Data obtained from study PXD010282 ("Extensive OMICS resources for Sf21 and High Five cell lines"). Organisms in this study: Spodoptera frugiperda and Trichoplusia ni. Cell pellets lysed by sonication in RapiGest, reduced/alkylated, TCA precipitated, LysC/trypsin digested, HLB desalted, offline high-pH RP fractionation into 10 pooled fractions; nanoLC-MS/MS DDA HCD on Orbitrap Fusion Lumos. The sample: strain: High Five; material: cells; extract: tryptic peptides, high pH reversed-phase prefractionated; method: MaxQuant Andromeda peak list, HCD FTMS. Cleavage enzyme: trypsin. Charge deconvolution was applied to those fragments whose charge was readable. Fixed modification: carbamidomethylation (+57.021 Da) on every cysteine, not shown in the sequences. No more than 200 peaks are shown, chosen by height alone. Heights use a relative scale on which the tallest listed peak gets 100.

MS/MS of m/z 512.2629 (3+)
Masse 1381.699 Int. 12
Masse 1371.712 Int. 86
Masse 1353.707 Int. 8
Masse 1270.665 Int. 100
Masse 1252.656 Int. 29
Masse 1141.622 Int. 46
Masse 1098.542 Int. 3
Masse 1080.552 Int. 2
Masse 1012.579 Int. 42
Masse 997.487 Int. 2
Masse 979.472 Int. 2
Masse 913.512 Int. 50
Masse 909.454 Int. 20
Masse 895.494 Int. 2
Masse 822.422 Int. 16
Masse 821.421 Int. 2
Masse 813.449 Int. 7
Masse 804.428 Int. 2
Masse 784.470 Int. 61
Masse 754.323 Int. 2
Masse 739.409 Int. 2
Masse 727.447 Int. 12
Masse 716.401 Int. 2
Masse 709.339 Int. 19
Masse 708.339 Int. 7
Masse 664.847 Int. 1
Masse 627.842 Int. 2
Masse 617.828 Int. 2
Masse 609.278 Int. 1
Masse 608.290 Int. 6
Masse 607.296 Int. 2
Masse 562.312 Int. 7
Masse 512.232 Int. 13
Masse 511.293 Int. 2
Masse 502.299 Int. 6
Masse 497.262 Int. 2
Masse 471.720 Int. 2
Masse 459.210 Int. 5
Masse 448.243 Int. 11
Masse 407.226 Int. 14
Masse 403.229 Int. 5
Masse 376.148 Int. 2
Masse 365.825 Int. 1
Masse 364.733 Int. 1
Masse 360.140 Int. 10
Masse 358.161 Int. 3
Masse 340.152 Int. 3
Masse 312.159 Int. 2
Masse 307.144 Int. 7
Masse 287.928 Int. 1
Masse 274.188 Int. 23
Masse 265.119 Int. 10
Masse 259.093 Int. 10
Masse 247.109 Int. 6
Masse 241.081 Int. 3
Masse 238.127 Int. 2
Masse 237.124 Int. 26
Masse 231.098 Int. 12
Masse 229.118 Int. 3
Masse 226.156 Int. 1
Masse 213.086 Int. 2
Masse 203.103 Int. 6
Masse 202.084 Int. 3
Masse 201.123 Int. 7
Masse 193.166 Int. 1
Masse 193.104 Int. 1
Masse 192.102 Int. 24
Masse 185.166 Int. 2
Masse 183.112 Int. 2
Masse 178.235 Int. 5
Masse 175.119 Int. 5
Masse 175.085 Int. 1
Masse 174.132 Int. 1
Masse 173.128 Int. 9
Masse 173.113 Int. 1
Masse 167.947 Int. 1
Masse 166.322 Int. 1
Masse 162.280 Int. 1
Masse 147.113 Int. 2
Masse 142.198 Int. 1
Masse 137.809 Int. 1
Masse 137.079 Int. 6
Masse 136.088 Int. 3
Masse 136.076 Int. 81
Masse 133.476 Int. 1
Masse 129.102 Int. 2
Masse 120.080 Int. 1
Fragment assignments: immonium Y (136.076) | immonium Y isotope (137.079) | y1 (175.119) | int. EV-CO (201.123) | int. TE-CO (203.103) | int. TE-H2O (213.086) | int. PK (226.156) | int. EV (229.118) | int. TE (231.098) | a2 (237.124) | a2 isotope (238.127) | int. EE-H2O (241.081) | b2-H2O (247.109) | int. EE (259.093) | b2 (265.119) | y2 (274.188) | int. EEV-H2O (340.152) | int. EEV (358.161) | int. TEE (360.140) | b3-H2O (376.148) | y3 (403.229) | int. TEEV (459.210) | y4 (502.299) | y10-H2O(2+) (562.312) | y6 (727.447) | y7 (784.470) | y8-H2O (895.494) | y8 (913.512) | y9 (1012.579) | y10 (1141.622) | y11-H2O (1252.656) | y11 (1270.665) | y12-H2O (1353.707) | y12 (1371.712)
Best match: YTEEVEGPKVEVR [99%]
Modified residues: none
Share of listed intensity explained: 74%
Order taken from the database: P8-K9